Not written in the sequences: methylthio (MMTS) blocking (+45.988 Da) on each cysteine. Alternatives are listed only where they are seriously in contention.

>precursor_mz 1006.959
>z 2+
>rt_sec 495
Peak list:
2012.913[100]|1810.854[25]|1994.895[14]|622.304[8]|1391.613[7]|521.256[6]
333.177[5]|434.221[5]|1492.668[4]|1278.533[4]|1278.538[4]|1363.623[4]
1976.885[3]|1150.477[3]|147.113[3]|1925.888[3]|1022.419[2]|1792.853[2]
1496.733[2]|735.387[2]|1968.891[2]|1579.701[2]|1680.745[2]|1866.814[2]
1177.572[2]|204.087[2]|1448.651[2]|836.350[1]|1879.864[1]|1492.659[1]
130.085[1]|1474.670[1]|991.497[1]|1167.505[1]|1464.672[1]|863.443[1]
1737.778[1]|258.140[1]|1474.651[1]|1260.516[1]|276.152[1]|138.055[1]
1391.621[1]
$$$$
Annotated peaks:
147.113	y1
276.152	y2
333.177	y3
434.221	y4
521.256	y5
622.304	y6
735.387	y7
863.443	y8
991.497	y9
1177.572	y11
1496.733	y13
1810.854	y16
1925.888	y17
836.350	b7
1022.419	b9
1150.477	b10
1278.533	b11
1391.621	b12
1492.668	b13
1579.701	b14
1680.745	b15
1737.778	b16
1866.814	b17
130.085	y1-NH3
1792.853	y16-H2O
1260.516	b11-H2O
1474.651	b13-H2O
1363.623	a12
1464.672	a13
2012.913	p
ID: SN(deam)GQEYRGEQQITSTGEK (secure, 98%)
Modifications: deamidation on N2
Monoisotopic mass: 2011.9083 Da
Bonds covered: 13 of 17
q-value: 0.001
Protein match: Phosphoinositide-3-kinase-interacting protein 1-like isoform X1 (pik3ip1, A0AAD8D082)
Precursor neutral mass: 2011.903 Da

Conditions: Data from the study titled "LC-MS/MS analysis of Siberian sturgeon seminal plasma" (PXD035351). Organism(s): Acipenser baerii. Experimental condition: material: seminal plasma; treatment: LH-RH injection. Proteins were cut into peptides with trypsin. The instrument used was Orbitrap Exploris 480.